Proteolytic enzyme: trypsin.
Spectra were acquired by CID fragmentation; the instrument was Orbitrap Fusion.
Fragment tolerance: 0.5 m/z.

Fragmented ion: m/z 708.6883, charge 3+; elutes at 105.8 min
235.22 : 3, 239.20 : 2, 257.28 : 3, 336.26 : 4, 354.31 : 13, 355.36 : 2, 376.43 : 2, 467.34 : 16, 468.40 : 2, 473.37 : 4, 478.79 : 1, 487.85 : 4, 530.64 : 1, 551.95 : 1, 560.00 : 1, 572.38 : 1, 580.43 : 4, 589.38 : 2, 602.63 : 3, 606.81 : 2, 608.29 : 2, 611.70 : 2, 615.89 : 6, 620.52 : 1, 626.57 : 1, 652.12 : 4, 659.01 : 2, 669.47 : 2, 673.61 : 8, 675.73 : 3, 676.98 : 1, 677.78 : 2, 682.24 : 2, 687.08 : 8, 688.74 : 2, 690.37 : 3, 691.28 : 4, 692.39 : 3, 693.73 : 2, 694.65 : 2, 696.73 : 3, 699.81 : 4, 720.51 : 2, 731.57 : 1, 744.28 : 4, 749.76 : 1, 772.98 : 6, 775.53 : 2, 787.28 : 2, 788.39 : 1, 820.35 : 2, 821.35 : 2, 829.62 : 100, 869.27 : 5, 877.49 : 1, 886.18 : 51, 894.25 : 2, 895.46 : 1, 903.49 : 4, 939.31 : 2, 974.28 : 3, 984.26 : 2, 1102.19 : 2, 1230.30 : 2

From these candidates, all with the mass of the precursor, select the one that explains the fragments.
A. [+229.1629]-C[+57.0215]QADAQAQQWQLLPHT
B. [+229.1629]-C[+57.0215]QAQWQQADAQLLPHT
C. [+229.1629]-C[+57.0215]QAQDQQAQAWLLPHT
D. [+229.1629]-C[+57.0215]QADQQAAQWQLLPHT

Candidate A: [+229.1629]-C[+57.0215]QADAQAQQWQLLPHT.

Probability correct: 0.99
Peak annotations:
257.28	y2
354.31	y3
467.34	y4
580.43	y5
903.49	b6
615.89	b9(2+)
772.98	b11(2+)
829.62	b12(2+)
886.18	b13(2+)
336.26	y3-18
690.37	y6-18
355.36	y3 iso1
468.40	y4 iso1